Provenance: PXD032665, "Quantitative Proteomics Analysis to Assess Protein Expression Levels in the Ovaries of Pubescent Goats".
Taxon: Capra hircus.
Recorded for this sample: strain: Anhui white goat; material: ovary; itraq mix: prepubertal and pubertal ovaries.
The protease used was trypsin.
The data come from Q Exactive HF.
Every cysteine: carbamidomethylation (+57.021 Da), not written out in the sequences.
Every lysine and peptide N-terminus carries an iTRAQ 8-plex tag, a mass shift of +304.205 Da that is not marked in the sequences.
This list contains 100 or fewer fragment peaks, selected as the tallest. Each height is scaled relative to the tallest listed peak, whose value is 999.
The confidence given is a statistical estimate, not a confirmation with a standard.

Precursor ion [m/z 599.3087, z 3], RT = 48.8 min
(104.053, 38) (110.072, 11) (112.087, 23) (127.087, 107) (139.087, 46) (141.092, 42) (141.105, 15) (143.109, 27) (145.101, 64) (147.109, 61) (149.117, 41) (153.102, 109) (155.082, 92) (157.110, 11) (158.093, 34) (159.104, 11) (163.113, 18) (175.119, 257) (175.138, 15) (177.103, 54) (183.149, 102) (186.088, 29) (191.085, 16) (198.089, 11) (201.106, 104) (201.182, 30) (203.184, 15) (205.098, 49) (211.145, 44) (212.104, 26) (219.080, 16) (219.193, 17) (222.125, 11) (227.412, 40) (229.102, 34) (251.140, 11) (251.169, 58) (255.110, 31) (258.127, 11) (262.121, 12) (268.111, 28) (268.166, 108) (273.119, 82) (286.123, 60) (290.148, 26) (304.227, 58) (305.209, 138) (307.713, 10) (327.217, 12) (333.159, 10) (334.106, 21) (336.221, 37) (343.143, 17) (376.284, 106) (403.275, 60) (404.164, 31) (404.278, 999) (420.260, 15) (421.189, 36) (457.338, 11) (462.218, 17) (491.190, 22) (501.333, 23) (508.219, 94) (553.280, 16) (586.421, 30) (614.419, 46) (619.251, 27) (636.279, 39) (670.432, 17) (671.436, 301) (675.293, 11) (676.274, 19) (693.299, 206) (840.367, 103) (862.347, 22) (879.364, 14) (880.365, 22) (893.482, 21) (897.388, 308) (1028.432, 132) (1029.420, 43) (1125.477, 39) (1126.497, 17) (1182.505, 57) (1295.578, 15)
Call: VPLGPMGFGQSMDR
Chance of being right: 99%
PTMs: only the fixed ones
Matched intensity: 77%
Cleavages seen: 13 of 13
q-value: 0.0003
Taxon: Capra hircus
Observed mass: 1794.904 Da
Stretches of unproven order: none
Assignments: 404.28 = b1 | 897.39 = y8 | 671.44 = b4 | 175.12 = y1 | 693.30 = y6 | 1028.43 = y9 | 268.17 = internal PLG | 127.09 = internal GP-CO | 376.28 = a1 | 201.11 = internal PM-CO | 840.37 = y7 | 183.15 = internal PL-CO | 508.22 = y4 | 155.08 = internal GP | 273.12 = y2-NH3 | 286.12 = internal GPM | 1182.51 = y11 | 177.10 = internal GF-CO | 205.10 = internal GF | 614.42 = b3 | 211.15 = internal PL | 1125.48 = y10 | 636.28 = y5 | 104.05 = imm. M | 421.19 = y3 | 158.09 = y1-NH3 | 229.10 = internal PM | 404.16 = y3-NH3 | 586.42 = a3 | 186.09 = internal GQ | 619.25 = y5-NH3 | 290.15 = y2 | 112.09 = imm. R-NH3 | 501.33 = b2 | 491.19 = y4-NH3 | 880.37 = y8-NH3 | 334.11 = internal SMD | 676.27 = y6-NH3 | 343.14 = internal GPMG | 219.08 = internal SM | 553.28 = internal PLGPMG | 191.09 = internal SM-CO | 1295.58 = y12 | 879.36 = y8-H2O | 262.12 = internal GFG | 157.11 = y1-H2O | 675.29 = y6-H2O | 333.16 = internal FGQ